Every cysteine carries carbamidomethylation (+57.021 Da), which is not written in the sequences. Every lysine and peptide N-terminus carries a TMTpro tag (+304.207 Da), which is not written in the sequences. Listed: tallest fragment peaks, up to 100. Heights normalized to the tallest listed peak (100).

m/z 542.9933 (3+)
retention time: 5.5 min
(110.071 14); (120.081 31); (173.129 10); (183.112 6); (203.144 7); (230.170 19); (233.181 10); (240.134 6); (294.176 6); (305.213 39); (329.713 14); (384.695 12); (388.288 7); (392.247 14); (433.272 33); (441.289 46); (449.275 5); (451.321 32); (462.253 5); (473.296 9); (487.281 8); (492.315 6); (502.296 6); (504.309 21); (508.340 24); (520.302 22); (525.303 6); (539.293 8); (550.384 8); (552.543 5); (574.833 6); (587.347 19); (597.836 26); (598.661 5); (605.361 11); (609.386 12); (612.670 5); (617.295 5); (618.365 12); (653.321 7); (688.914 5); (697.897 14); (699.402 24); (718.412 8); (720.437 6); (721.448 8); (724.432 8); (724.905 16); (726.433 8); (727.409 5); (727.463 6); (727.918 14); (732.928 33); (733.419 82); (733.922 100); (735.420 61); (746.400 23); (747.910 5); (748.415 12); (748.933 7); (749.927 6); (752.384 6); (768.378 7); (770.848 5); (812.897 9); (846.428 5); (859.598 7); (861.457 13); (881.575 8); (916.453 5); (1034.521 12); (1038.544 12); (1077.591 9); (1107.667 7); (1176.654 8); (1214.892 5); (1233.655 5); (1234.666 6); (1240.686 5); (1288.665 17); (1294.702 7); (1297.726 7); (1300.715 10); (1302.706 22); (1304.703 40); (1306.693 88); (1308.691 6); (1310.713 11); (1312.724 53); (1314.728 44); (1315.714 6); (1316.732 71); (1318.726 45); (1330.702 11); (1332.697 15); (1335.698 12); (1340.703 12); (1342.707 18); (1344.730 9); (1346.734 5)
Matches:
* SQPEPLVVK with a sodium ion in place of a proton (+21.982 Da) (unlocalised) [0.35]
* none of these [0.65]
Annotated peaks: {"451.321": "y1", "550.384": "y2", "859.598": "y5", "1107.667": "y7", "618.365": "y8²⁺", "392.247": "b1", "520.302": "b2", "768.378": "b4", "1077.591": "b7", "1176.654": "b8", "502.296": "b2-H2O", "492.315": "a2", "305.213": "cleaved tag"}

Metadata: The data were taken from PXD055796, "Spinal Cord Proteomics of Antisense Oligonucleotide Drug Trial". Origin (species): Homo sapiens. Recorded for this sample: run type: fraction series; material: spinal cord tissue; extract: high-pH reversed-phase peptide fraction; fraction: 86. Proteolysis: trypsin. How were the spectra acquired? On Orbitrap Astral, using HCD.